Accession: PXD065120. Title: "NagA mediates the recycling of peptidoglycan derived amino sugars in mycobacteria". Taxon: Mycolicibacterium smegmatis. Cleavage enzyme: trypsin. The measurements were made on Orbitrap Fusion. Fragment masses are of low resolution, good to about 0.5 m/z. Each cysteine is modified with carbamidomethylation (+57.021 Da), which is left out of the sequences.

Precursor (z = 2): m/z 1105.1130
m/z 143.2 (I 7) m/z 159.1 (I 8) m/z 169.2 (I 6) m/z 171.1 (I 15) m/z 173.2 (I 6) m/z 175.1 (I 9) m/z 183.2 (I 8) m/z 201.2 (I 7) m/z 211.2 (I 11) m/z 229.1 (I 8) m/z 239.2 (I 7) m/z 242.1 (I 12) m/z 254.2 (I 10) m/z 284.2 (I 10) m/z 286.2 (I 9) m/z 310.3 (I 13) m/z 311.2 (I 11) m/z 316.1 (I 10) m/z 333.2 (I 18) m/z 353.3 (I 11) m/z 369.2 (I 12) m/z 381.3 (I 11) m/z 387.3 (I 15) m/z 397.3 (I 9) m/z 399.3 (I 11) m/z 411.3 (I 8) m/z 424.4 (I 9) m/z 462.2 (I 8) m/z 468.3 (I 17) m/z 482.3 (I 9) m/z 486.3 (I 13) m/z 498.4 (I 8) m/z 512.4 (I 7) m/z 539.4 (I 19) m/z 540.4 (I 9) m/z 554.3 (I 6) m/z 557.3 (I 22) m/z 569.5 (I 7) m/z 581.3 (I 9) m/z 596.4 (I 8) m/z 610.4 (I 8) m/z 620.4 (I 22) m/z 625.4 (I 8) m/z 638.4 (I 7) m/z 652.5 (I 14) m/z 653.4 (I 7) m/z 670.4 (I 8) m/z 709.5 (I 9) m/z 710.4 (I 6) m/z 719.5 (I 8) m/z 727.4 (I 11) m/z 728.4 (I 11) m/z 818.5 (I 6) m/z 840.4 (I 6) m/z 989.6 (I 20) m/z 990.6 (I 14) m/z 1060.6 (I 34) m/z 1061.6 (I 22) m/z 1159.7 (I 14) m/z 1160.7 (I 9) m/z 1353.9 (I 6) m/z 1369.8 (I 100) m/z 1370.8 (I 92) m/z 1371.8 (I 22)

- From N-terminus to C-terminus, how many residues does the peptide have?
  Number of residues: 23.

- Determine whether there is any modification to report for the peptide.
  No, none.

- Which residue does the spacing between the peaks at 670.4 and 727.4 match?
  The gap is 57.0, which matches glycine (G), residue mass 57.0.

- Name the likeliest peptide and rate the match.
  AVASLDLGLPLVAGNVVSAEGTR (99%)

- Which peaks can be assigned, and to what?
  - 143.2: a2
- 171.1: b2
- 175.1: y1
- 242.1: b3
- 316.1: y3-NH3
- 333.2: y3
- 424.4: b5-H2O
- 462.2: y4
- 539.4: b6-H2O
- 540.4: b6-H2O isotope
- 557.3: b6
- 620.4: y6
- 652.5: b7-H2O
- 653.4: b7-H2O isotope
- 670.4: b7
- 709.5: b8-H2O
- 719.5: y7
- 727.4: b8
- 818.5: y8
- 840.4: b9
- 989.6: y10
- 990.6: y10 isotope
- 1060.6: y11
- 1061.6: y11 isotope
- 1159.7: y12
- 1160.7: y12 isotope
- 1369.8: y14
- 1370.8: y14 isotope